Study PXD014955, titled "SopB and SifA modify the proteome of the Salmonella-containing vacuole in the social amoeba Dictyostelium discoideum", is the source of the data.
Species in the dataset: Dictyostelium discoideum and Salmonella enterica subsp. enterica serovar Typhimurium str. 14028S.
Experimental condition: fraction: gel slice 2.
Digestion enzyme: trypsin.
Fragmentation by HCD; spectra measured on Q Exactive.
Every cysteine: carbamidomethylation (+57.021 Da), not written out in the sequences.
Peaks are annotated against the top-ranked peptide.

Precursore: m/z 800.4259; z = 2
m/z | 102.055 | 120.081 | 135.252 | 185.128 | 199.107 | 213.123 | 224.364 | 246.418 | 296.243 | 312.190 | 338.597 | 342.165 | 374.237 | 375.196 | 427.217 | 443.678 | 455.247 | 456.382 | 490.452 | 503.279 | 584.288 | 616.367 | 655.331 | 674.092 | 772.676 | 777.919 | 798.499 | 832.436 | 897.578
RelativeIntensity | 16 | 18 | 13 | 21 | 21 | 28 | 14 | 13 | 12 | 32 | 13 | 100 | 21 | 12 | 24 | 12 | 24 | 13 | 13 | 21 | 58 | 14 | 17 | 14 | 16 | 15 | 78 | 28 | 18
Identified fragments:
374.237	y3 +NLK
503.279	y4 +E
616.367	y5 +I
832.436	y7 +SE
213.123	b2 +[Formyl]-AI
342.165	b3 +E
455.247	b4 +I
584.288	b5 +E
655.331	b6 +A
185.128	a2
102.055	Imm-E
Assignment: [Formyl]-AIEIEALSEIENLK
Estimated confidence: 0.90
PTMs: formylation on the N-terminus | Elemental formula: C70H118N16O26 | Intensity explained: 50% | Cleavages seen: 9 of 13 | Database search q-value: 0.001 | Taxon: Dictyostelium discoideum | Residues whose order the peaks leave open: A1-I2, S8-E9, N12-K14